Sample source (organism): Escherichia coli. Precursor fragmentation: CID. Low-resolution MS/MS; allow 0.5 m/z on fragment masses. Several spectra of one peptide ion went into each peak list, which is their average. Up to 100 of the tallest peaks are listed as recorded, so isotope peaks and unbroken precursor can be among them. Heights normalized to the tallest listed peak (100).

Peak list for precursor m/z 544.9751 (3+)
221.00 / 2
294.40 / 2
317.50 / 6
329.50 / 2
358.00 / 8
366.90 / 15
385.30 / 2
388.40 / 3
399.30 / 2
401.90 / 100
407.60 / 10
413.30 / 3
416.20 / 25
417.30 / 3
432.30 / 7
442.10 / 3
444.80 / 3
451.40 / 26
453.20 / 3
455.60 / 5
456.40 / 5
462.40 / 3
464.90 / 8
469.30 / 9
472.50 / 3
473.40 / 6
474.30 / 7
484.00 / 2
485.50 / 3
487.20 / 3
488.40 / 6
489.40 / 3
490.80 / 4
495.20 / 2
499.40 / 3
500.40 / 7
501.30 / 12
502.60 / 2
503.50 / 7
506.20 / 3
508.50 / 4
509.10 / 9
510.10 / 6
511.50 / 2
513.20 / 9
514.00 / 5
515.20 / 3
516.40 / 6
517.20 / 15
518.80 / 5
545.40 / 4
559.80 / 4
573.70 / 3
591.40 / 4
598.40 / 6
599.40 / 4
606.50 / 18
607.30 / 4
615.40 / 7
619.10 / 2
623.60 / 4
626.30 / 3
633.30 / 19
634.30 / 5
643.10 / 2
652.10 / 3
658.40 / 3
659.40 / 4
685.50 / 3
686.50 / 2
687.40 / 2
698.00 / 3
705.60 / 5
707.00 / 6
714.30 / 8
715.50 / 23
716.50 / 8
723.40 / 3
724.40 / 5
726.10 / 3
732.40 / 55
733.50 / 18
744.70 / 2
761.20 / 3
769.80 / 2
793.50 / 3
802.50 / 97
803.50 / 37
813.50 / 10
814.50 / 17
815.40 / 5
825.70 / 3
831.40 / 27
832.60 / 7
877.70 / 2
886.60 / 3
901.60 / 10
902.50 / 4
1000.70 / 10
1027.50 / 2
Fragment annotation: 606.50: y6, 802.50: y8, 401.90: y8(2+), 901.60: y9, 451.40: y9(2+), 1000.70: y10, 501.30: y10(2+), 633.30: b6, 732.40: b7, 366.90: b7(2+), 831.40: b8, 416.20: b8(2+), 464.90: b9(2+), 1027.50: b10, 517.20: b5-NH3, 813.50: b8-H2O, 634.30: b6 iso1, 733.50: b7 iso1, 803.50: y8 iso1, 832.60: b8 iso1, 902.50: y9 iso1
Assignment: QFGNSVVVPVFAAVAK
Confidence: highly likely
PTMs: none | Chemical formula: C77H121N19O20 | Share of listed intensity explained: 59% | Bond coverage: 5 of 15 | From protein: DNA-cytosine methyltransferase (dcm, P0AED9) | Species: Escherichia coli | Order taken from the database: Q1-V6, F11-K16